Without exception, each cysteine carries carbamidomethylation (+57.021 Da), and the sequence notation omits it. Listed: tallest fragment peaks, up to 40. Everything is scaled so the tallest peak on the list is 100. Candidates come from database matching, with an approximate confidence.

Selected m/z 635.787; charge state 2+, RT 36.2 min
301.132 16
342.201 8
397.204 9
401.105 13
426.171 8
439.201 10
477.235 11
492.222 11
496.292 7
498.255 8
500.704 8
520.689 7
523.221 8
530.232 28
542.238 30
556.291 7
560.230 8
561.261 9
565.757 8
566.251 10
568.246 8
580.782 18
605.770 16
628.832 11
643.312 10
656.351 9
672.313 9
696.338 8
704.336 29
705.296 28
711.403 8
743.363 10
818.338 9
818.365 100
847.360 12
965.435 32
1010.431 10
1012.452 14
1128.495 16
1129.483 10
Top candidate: AAYFDAAHYIE (almost certain)
Modifications: none | Chemical formula: C60H79N13O18 | Cleavages seen: 7 of 10 | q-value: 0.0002 | Protein's organism: Caulobacter vibrioides | Neutral mass: 1269.559 Da | Termini: one end was not made by the enzyme | Stretches of unproven order: I10-E11
Explained peaks: 818.365 [y7], 965.435 [y8], 1128.495 [y9], 847.360 [b8], 1010.431 [b9], 561.261 [y4], 568.246 [b5]

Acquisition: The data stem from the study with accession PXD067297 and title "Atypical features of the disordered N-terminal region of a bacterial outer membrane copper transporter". Material from Caulobacter vibrioides NA1000 was analysed. Sample details: strain: NA1000; medium: PYE. Protein digestion was performed with trypsin. Instrument | timsTOF Pro.